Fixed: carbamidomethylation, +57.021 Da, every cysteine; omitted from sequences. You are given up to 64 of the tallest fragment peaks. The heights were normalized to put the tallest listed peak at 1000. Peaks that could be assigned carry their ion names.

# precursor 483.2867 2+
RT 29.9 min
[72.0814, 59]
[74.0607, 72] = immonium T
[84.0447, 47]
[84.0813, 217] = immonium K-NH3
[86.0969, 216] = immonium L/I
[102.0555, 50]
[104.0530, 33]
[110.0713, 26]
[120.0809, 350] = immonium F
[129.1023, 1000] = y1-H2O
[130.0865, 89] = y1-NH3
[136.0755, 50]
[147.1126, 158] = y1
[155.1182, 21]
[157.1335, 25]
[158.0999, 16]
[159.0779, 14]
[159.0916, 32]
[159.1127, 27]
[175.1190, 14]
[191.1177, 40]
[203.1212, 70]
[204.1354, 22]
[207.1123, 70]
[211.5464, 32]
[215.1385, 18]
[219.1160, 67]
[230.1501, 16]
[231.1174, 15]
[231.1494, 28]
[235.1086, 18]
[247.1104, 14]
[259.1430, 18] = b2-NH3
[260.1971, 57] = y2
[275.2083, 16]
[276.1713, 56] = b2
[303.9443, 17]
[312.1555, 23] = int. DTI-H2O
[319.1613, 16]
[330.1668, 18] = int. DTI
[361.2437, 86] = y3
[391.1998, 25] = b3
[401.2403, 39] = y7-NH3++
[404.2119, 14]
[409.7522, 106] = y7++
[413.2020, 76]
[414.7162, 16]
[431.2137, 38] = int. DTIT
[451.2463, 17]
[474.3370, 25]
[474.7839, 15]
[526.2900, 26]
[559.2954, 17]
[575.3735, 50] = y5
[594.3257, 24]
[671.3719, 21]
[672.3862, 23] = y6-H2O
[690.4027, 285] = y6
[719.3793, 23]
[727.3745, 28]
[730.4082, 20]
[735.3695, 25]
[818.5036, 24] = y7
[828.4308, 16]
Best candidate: FKDTITLK - almost certain, 99%
Calculated monoisotopic mass: 964.5593 Da | Intensity explained: 70% | Bond coverage: 6 of 7 | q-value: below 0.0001 | Protein match: Titin (Ttn, A2ASS6) | Taxon: Mus musculus | Observed mass: 964.559 Da | Order not fixed by the main ion series: T4-I5

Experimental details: The sample is from Mus musculus. The study examines brain proteome changes in a creatine transporter (Slc6a8) knockout mouse model of creatine transporter deficiency and the effect of intranasal dodecyl creatine ester treatment. Label-free proteomics was done on cortex, hippocampus, cerebellum, brain stem and muscle from wild-type, vehicle-treated knockout and treated knockout mice (8 per group). This run set holds vehicle-treated knockout and wild-type mice. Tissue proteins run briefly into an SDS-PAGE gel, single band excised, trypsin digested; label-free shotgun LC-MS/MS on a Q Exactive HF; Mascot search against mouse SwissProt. Enzyme: trypsin. Fragmentation was carried out by HCD, with Q Exactive HF as the instrument.